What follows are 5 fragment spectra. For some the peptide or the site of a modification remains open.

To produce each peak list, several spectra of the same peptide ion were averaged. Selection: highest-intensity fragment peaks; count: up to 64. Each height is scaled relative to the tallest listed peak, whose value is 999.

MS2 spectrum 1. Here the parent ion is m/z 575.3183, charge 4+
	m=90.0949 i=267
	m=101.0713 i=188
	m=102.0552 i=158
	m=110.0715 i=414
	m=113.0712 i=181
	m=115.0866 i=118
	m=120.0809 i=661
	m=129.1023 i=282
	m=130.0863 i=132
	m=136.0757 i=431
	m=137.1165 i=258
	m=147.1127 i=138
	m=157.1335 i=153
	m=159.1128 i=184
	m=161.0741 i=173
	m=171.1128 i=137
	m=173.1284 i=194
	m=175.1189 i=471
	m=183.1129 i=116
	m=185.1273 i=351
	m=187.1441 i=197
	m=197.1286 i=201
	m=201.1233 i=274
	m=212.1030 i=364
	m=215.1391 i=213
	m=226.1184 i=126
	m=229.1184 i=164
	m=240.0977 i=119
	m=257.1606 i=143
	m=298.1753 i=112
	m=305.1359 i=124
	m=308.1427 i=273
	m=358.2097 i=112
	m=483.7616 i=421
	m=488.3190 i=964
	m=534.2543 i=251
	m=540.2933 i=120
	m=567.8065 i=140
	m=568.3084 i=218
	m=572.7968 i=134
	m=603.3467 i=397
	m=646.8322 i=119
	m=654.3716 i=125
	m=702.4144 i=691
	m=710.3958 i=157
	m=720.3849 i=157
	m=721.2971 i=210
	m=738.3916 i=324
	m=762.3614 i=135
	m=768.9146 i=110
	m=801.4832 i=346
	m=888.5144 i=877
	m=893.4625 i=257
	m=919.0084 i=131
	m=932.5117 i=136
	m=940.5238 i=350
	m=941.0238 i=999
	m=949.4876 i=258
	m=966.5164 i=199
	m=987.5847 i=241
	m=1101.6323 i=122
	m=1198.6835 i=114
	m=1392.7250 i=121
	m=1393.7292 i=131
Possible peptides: {"LTGM[+15.9949]AFR[+10.0083]VPTPNVSVVDLTVR": 0.99}
Peak annotations:
	m=90.0949 i=267 [unassigned]
	m=101.0713 i=188 [unassigned]
	m=102.0552 i=158 [unassigned]
	m=110.0715 i=414 [unassigned]
	m=113.0712 i=181 [unassigned]
	m=115.0866 i=118 [unassigned]
	m=120.0809 i=661 [Imm-F]
	m=129.1023 i=282 [unassigned]
	m=130.0863 i=132 [unassigned]
	m=136.0757 i=431 [unassigned]
	m=137.1165 i=258 [unassigned]
	m=147.1127 i=138 [unassigned]
	m=157.1335 i=153 [unassigned]
	m=159.1128 i=184 [unassigned]
	m=161.0741 i=173 [unassigned]
	m=171.1128 i=137 [unassigned]
	m=173.1284 i=194 [unassigned]
	m=175.1189 i=471 [y1+]
	m=183.1129 i=116 [unassigned]
	m=185.1273 i=351 [unassigned]
	m=187.1441 i=197 [a2+]
	m=197.1286 i=201 [b2-H2O+]
	m=201.1233 i=274 [unassigned]
	m=212.1030 i=364 [unassigned]
	m=215.1391 i=213 [b2+]
	m=226.1184 i=126 [unassigned]
	m=229.1184 i=164 [unassigned]
	m=240.0977 i=119 [unassigned]
	m=257.1606 i=143 [y2-NH3+]
	m=298.1753 i=112 [int(VPT)]
	m=305.1359 i=124 [unassigned]
	m=308.1427 i=273 [unassigned]
	m=358.2097 i=112 [y3-NH3+]
	m=483.7616 i=421 [unassigned]
	m=488.3190 i=964 [y4+]
	m=534.2543 i=251 [unassigned]
	m=540.2933 i=120 [unassigned]
	m=567.8065 i=140 [unassigned]
	m=568.3084 i=218 [unassigned]
	m=572.7968 i=134 [unassigned]
	m=603.3467 i=397 [y5+]
	m=646.8322 i=119 [unassigned]
	m=654.3716 i=125 [unassigned]
	m=702.4144 i=691 [y6+]
	m=710.3958 i=157 [unassigned]
	m=720.3849 i=157 [unassigned]
	m=721.2971 i=210 [unassigned]
	m=738.3916 i=324 [unassigned]
	m=762.3614 i=135 [unassigned]
	m=768.9146 i=110 [unassigned]
	m=801.4832 i=346 [y7+]
	m=888.5144 i=877 [y8+]
	m=893.4625 i=257 [unassigned]
	m=919.0084 i=131 [unassigned]
	m=932.5117 i=136 [unassigned]
	m=940.5238 i=350 [unassigned]
	m=941.0238 i=999 [unassigned]
	m=949.4876 i=258 [unassigned]
	m=966.5164 i=199 [unassigned]
	m=987.5847 i=241 [y9+]
	m=1101.6323 i=122 [y10+]
	m=1198.6835 i=114 [y11+]
	m=1392.7250 i=121 [b13-H2O+]
	m=1393.7292 i=131 [b13-NH3+]

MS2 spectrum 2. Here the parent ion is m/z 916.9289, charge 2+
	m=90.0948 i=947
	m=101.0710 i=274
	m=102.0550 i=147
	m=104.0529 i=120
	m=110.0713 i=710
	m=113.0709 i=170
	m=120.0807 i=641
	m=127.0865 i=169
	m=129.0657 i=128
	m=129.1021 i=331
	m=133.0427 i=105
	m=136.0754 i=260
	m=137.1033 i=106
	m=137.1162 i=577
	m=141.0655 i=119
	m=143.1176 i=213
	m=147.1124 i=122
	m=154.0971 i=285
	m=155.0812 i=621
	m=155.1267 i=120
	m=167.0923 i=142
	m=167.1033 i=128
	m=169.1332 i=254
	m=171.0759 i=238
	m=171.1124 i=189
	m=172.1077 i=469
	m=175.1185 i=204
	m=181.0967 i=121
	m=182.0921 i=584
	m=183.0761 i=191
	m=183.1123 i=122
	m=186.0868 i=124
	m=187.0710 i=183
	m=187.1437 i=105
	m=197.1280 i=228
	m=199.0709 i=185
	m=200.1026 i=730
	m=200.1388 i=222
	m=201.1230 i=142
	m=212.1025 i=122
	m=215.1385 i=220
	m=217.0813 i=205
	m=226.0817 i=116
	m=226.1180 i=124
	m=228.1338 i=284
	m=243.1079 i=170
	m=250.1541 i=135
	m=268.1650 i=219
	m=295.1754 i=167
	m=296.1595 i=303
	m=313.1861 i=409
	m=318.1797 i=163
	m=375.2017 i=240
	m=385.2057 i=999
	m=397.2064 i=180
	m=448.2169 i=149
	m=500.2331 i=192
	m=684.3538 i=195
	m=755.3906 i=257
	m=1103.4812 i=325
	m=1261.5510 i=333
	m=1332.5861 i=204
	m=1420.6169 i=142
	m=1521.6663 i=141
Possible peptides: {"QAITSAGTGC[+57.0215]MAALDAER[+10.0083]": 0.99}
Peak annotations:
	m=90.0948 i=947 [unassigned]
	m=101.0710 i=274 [a1+]
	m=102.0550 i=147 [Imm-E]
	m=104.0529 i=120 [Imm-M]
	m=110.0713 i=710 [unassigned]
	m=113.0709 i=170 [unassigned]
	m=120.0807 i=641 [unassigned]
	m=127.0865 i=169 [unassigned]
	m=129.0657 i=128 [unassigned]
	m=129.1021 i=331 [unassigned]
	m=133.0427 i=105 [Imm-C(cam)]
	m=136.0754 i=260 [unassigned]
	m=137.1033 i=106 [unassigned]
	m=137.1162 i=577 [unassigned]
	m=141.0655 i=119 [unassigned]
	m=143.1176 i=213 [unassigned]
	m=147.1124 i=122 [unassigned]
	m=154.0971 i=285 [unassigned]
	m=155.0812 i=621 [unassigned]
	m=155.1267 i=120 [unassigned]
	m=167.0923 i=142 [unassigned]
	m=167.1033 i=128 [unassigned]
	m=169.1332 i=254 [unassigned]
	m=171.0759 i=238 [unassigned]
	m=171.1124 i=189 [unassigned]
	m=172.1077 i=469 [a2+]
	m=175.1185 i=204 [unassigned]
	m=181.0967 i=121 [unassigned]
	m=182.0921 i=584 [b2-H2O+]
	m=183.0761 i=191 [b2-NH3+]
	m=183.1123 i=122 [unassigned]
	m=186.0868 i=124 [unassigned]
	m=187.0710 i=183 [unassigned]
	m=187.1437 i=105 [unassigned]
	m=197.1280 i=228 [unassigned]
	m=199.0709 i=185 [unassigned]
	m=200.1026 i=730 [b2+]
	m=200.1388 i=222 [unassigned]
	m=201.1230 i=142 [unassigned]
	m=212.1025 i=122 [unassigned]
	m=215.1385 i=220 [unassigned]
	m=217.0813 i=205 [unassigned]
	m=226.0817 i=116 [unassigned]
	m=226.1180 i=124 [unassigned]
	m=228.1338 i=284 [unassigned]
	m=243.1079 i=170 [unassigned]
	m=250.1541 i=135 [unassigned]
	m=268.1650 i=219 [unassigned]
	m=295.1754 i=167 [b3-H2O+]
	m=296.1595 i=303 [b3-NH3+]
	m=313.1861 i=409 [b3+]
	m=318.1797 i=163 [unassigned]
	m=375.2017 i=240 [unassigned]
	m=385.2057 i=999 [y3+]
	m=397.2064 i=180 [b4-NH3+]
	m=448.2169 i=149 [unassigned]
	m=500.2331 i=192 [y4+]
	m=684.3538 i=195 [y6+]
	m=755.3906 i=257 [y7+]
	m=1103.4812 i=325 [y10+]
	m=1261.5510 i=333 [y12+]
	m=1332.5861 i=204 [y13+]
	m=1420.6169 i=142 [unassigned]
	m=1521.6663 i=141 [unassigned]

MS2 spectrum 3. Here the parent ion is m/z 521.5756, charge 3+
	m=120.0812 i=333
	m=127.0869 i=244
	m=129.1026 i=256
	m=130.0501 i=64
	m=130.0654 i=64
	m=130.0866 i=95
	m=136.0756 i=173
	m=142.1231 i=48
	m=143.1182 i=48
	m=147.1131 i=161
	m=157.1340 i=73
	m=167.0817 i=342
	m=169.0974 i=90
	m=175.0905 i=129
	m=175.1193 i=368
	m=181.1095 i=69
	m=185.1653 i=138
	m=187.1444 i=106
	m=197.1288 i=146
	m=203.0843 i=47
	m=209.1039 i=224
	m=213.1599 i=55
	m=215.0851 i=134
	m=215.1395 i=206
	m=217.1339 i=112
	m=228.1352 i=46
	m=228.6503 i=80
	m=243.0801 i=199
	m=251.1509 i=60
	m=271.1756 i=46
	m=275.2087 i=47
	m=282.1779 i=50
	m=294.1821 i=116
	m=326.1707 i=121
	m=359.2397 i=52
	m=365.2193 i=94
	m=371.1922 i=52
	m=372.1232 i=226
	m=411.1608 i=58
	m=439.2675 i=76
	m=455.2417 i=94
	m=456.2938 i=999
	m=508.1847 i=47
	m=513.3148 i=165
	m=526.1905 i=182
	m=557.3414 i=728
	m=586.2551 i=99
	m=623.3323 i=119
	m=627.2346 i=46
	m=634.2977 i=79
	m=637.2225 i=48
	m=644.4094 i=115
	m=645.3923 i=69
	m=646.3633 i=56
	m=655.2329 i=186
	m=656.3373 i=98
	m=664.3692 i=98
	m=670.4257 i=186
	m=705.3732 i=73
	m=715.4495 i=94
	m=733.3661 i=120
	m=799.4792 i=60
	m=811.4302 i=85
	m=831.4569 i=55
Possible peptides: {"HASDDEPFS[+27.9949]ALAFK": 0.99}
Peak annotations:
	m=120.0812 i=333 [Imm-F]
	m=127.0869 i=244 [unassigned]
	m=129.1026 i=256 [y1-H2O+]
	m=130.0501 i=64 [unassigned]
	m=130.0654 i=64 [unassigned]
	m=130.0866 i=95 [y1-NH3+]
	m=136.0756 i=173 [unassigned]
	m=142.1231 i=48 [unassigned]
	m=143.1182 i=48 [unassigned]
	m=147.1131 i=161 [y1+]
	m=157.1340 i=73 [unassigned]
	m=167.0817 i=342 [unassigned]
	m=169.0974 i=90 [unassigned]
	m=175.0905 i=129 [unassigned]
	m=175.1193 i=368 [unassigned]
	m=181.1095 i=69 [a2+]
	m=185.1653 i=138 [unassigned]
	m=187.1444 i=106 [unassigned]
	m=197.1288 i=146 [unassigned]
	m=203.0843 i=47 [unassigned]
	m=209.1039 i=224 [b2+]
	m=213.1599 i=55 [unassigned]
	m=215.0851 i=134 [unassigned]
	m=215.1395 i=206 [unassigned]
	m=217.1339 i=112 [unassigned]
	m=228.1352 i=46 [unassigned]
	m=228.6503 i=80 [unassigned]
	m=243.0801 i=199 [unassigned]
	m=251.1509 i=60 [unassigned]
	m=271.1756 i=46 [unassigned]
	m=275.2087 i=47 [unassigned]
	m=282.1779 i=50 [unassigned]
	m=294.1821 i=116 [y2+]
	m=326.1707 i=121 [unassigned]
	m=359.2397 i=52 [unassigned]
	m=365.2193 i=94 [y3+]
	m=371.1922 i=52 [int(S[+27.9949]ALA)]
	m=372.1232 i=226 [unassigned]
	m=411.1608 i=58 [b4+]
	m=439.2675 i=76 [unassigned]
	m=455.2417 i=94 [unassigned]
	m=456.2938 i=999 [unassigned]
	m=508.1847 i=47 [b5-H2O+]
	m=513.3148 i=165 [unassigned]
	m=526.1905 i=182 [b5+]
	m=557.3414 i=728 [unassigned]
	m=586.2551 i=99 [unassigned]
	m=623.3323 i=119 [unassigned]
	m=627.2346 i=46 [a6+]
	m=634.2977 i=79 [y11++]
	m=637.2225 i=48 [b6-H2O+]
	m=644.4094 i=115 [unassigned]
	m=645.3923 i=69 [unassigned]
	m=646.3633 i=56 [y6-H2O+]
	m=655.2329 i=186 [b6+]
	m=656.3373 i=98 [unassigned]
	m=664.3692 i=98 [y6+]
	m=670.4257 i=186 [unassigned]
	m=705.3732 i=73 [unassigned]
	m=715.4495 i=94 [unassigned]
	m=733.3661 i=120 [unassigned]
	m=799.4792 i=60 [unassigned]
	m=811.4302 i=85 [y7+]
	m=831.4569 i=55 [unassigned]

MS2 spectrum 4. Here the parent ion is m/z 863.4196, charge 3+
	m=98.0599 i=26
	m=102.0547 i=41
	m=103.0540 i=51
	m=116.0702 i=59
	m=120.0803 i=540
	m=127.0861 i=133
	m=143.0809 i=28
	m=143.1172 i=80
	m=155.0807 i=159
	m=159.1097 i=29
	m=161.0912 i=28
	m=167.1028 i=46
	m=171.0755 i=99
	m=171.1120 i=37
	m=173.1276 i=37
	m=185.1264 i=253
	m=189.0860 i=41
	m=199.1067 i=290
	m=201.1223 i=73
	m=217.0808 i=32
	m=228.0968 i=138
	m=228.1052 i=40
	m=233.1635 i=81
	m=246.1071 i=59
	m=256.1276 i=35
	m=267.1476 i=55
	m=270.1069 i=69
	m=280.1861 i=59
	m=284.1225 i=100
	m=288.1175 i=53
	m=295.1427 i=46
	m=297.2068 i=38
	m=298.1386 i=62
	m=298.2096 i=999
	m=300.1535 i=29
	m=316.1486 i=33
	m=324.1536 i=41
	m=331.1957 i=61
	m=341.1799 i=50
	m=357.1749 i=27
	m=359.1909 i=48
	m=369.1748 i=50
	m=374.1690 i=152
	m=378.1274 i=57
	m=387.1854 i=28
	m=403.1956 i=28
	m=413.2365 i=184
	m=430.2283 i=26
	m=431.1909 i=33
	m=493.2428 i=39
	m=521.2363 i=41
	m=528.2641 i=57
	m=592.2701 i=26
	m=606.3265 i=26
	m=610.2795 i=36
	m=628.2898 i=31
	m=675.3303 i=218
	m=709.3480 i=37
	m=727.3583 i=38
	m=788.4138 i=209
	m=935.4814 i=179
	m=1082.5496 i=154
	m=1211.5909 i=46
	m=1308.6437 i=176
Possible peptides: {"STGIADTVLF[+0.9840]GPEPEFFLFDDIR[+0.9840]": 0.60}
Peak annotations:
	m=98.0599 i=26 [unassigned]
	m=102.0547 i=41 [Imm-E]
	m=103.0540 i=51 [unassigned]
	m=116.0702 i=59 [unassigned]
	m=120.0803 i=540 [Imm-F]
	m=127.0861 i=133 [unassigned]
	m=143.0809 i=28 [unassigned]
	m=143.1172 i=80 [unassigned]
	m=155.0807 i=159 [unassigned]
	m=159.1097 i=29 [unassigned]
	m=161.0912 i=28 [a2+]
	m=167.1028 i=46 [unassigned]
	m=171.0755 i=99 [b2-H2O+]
	m=171.1120 i=37 [unassigned]
	m=173.1276 i=37 [unassigned]
	m=185.1264 i=253 [unassigned]
	m=189.0860 i=41 [b2+]
	m=199.1067 i=290 [unassigned]
	m=201.1223 i=73 [unassigned]
	m=217.0808 i=32 [unassigned]
	m=228.0968 i=138 [b3-H2O+]
	m=228.1052 i=40 [unassigned]
	m=233.1635 i=81 [unassigned]
	m=246.1071 i=59 [b3+]
	m=256.1276 i=35 [unassigned]
	m=267.1476 i=55 [unassigned]
	m=270.1069 i=69 [unassigned]
	m=280.1861 i=59 [unassigned]
	m=284.1225 i=100 [unassigned]
	m=288.1175 i=53 [unassigned]
	m=295.1427 i=46 [unassigned]
	m=297.2068 i=38 [unassigned]
	m=298.1386 i=62 [unassigned]
	m=298.2096 i=999 [unassigned]
	m=300.1535 i=29 [unassigned]
	m=316.1486 i=33 [unassigned]
	m=324.1536 i=41 [unassigned]
	m=331.1957 i=61 [a4+]
	m=341.1799 i=50 [b4-H2O+]
	m=357.1749 i=27 [unassigned]
	m=359.1909 i=48 [b4+]
	m=369.1748 i=50 [unassigned]
	m=374.1690 i=152 [unassigned]
	m=378.1274 i=57 [unassigned]
	m=387.1854 i=28 [y3-NH3+]
	m=403.1956 i=28 [unassigned]
	m=413.2365 i=184 [unassigned]
	m=430.2283 i=26 [b5+]
	m=431.1909 i=33 [unassigned]
	m=493.2428 i=39 [unassigned]
	m=521.2363 i=41 [unassigned]
	m=528.2641 i=57 [y8-H2O++]
	m=592.2701 i=26 [unassigned]
	m=606.3265 i=26 [unassigned]
	m=610.2795 i=36 [unassigned]
	m=628.2898 i=31 [b7-H2O+]
	m=675.3303 i=218 [unassigned]
	m=709.3480 i=37 [unassigned]
	m=727.3583 i=38 [b8-H2O+]
	m=788.4138 i=209 [unassigned]
	m=935.4814 i=179 [unassigned]
	m=1082.5496 i=154 [unassigned]
	m=1211.5909 i=46 [unassigned]
	m=1308.6437 i=176 [unassigned]

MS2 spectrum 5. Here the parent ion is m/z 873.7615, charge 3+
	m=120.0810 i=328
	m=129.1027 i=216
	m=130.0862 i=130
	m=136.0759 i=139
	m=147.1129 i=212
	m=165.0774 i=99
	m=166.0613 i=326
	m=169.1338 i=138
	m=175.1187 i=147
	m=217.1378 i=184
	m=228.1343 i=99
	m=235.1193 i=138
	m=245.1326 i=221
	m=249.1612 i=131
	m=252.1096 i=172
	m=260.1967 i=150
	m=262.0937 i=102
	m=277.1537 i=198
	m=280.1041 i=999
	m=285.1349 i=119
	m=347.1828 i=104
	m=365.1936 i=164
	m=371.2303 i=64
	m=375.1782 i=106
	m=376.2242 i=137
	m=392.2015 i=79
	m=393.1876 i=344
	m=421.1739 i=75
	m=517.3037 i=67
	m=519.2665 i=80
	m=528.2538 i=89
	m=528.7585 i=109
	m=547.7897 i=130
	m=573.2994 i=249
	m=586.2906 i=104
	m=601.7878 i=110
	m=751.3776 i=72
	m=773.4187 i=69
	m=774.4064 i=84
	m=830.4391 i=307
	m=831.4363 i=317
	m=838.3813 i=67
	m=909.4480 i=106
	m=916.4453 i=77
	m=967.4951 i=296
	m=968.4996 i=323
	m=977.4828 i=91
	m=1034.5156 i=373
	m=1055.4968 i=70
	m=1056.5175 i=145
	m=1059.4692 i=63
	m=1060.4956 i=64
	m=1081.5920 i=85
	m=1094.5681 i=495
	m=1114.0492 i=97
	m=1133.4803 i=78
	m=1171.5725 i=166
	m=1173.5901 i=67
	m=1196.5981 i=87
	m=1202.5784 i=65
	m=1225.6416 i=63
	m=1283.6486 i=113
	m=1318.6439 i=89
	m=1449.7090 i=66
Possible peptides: {"[+27.9949]-HNLPHNSLNFVFHGGSGSTAQEIK": 0.98}
Peak annotations:
	m=120.0810 i=328 [Imm-F]
	m=129.1027 i=216 [y1-H2O+]
	m=130.0862 i=130 [y1-NH3+]
	m=136.0759 i=139 [unassigned]
	m=147.1129 i=212 [y1+]
	m=165.0774 i=99 [unassigned]
	m=166.0613 i=326 [b1+]
	m=169.1338 i=138 [unassigned]
	m=175.1187 i=147 [unassigned]
	m=217.1378 i=184 [unassigned]
	m=228.1343 i=99 [int(NL)]
	m=235.1193 i=138 [int(PH)]
	m=245.1326 i=221 [unassigned]
	m=249.1612 i=131 [unassigned]
	m=252.1096 i=172 [a2+]
	m=260.1967 i=150 [y2+]
	m=262.0937 i=102 [b2-H2O+]
	m=277.1537 i=198 [unassigned]
	m=280.1041 i=999 [b2+]
	m=285.1349 i=119 [int(FH)]
	m=347.1828 i=104 [unassigned]
	m=365.1936 i=164 [a3+]
	m=371.2303 i=64 [y3-H2O+]
	m=375.1782 i=106 [b3-H2O+]
	m=376.2242 i=137 [unassigned]
	m=392.2015 i=79 [unassigned]
	m=393.1876 i=344 [b3+]
	m=421.1739 i=75 [unassigned]
	m=517.3037 i=67 [y4+]
	m=519.2665 i=80 [unassigned]
	m=528.2538 i=89 [b9++]
	m=528.7585 i=109 [b9++ isotope]
	m=547.7897 i=130 [unassigned]
	m=573.2994 i=249 [unassigned]
	m=586.2906 i=104 [y12++]
	m=601.7878 i=110 [b10++]
	m=751.3776 i=72 [unassigned]
	m=773.4187 i=69 [unassigned]
	m=774.4064 i=84 [unassigned]
	m=830.4391 i=307 [unassigned]
	m=831.4363 i=317 [unassigned]
	m=838.3813 i=67 [unassigned]
	m=909.4480 i=106 [unassigned]
	m=916.4453 i=77 [unassigned]
	m=967.4951 i=296 [unassigned]
	m=968.4996 i=323 [unassigned]
	m=977.4828 i=91 [y10+]
	m=1034.5156 i=373 [y11+]
	m=1055.4968 i=70 [b9+]
	m=1056.5175 i=145 [y20-H2O++]
	m=1059.4692 i=63 [unassigned]
	m=1060.4956 i=64 [unassigned]
	m=1081.5920 i=85 [unassigned]
	m=1094.5681 i=495 [unassigned]
	m=1114.0492 i=97 [y21++]
	m=1133.4803 i=78 [unassigned]
	m=1171.5725 i=166 [y12+]
	m=1173.5901 i=67 [unassigned]
	m=1196.5981 i=87 [unassigned]
	m=1202.5784 i=65 [b10+]
	m=1225.6416 i=63 [unassigned]
	m=1283.6486 i=113 [unassigned]
	m=1318.6439 i=89 [y13+]
	m=1449.7090 i=66 [unassigned]

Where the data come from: The sample originates from Escherichia coli. The experiment used HCD for fragmentation.